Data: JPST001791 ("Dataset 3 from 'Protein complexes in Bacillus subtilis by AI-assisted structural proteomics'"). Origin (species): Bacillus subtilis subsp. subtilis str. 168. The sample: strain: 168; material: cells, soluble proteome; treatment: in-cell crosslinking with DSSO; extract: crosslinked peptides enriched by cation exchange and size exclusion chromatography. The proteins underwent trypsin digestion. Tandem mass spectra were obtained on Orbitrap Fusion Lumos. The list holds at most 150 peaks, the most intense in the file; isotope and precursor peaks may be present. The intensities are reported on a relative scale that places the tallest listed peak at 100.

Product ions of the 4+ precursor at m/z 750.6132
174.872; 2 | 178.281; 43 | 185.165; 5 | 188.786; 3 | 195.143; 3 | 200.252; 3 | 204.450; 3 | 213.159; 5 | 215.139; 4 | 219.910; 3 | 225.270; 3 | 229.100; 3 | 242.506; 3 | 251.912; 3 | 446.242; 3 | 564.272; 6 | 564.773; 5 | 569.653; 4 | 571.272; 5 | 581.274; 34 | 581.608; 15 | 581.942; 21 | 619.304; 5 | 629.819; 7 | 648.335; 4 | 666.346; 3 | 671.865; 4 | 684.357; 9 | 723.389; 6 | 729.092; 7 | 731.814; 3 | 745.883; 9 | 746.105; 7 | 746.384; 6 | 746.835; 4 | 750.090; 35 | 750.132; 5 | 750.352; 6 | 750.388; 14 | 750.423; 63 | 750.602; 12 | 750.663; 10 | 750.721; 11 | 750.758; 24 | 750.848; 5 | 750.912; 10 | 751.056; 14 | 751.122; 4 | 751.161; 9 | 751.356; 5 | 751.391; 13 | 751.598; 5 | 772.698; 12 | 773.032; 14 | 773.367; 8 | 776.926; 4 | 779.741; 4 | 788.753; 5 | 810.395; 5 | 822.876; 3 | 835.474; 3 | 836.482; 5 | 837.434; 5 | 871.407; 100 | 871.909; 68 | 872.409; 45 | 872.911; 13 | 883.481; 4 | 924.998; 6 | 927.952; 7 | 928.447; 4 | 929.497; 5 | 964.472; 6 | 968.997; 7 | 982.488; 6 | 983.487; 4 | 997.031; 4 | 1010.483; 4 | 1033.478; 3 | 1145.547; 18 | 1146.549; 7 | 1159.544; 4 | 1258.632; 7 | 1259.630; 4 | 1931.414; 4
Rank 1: ELAEQIPNSYIPMQFDNTANPDAHRK
Assignment confidence: highly likely
Modifications: none
Monoisotopic mass: 2998.4243 Da
Error: -0.2 ppm
Explained intensity: 50%
Bonds covered: 8 of 25
Measured neutral mass: 2998.424 Da
Labelled peaks: a2 = 215.139, internal PM = 229.100, b5 = 571.272, y15^3 = 581.274, y15^3 13C = 581.608, y15^3 13C2 = 581.942, b6-18 = 666.346, b6 = 684.357, y6 = 723.389, precursor-18^4 = 746.105, y20^3 = 772.698, y20^3 13C = 773.032, y20^3 13C2 = 773.367, y21^3 = 810.395, y14^2 = 822.876, y7 = 837.434, y15^2 = 871.407, y15^2 13C = 871.909, y15^2 13C2 = 872.409, y15^2 13C3 = 872.911, y16^2 = 927.952, y16^2 13C = 928.447, b9-18 = 964.472, b9 = 982.488, b9 13C = 983.487, b10 = 1145.547, b10 13C = 1146.549, b11 = 1258.632, b11 13C = 1259.630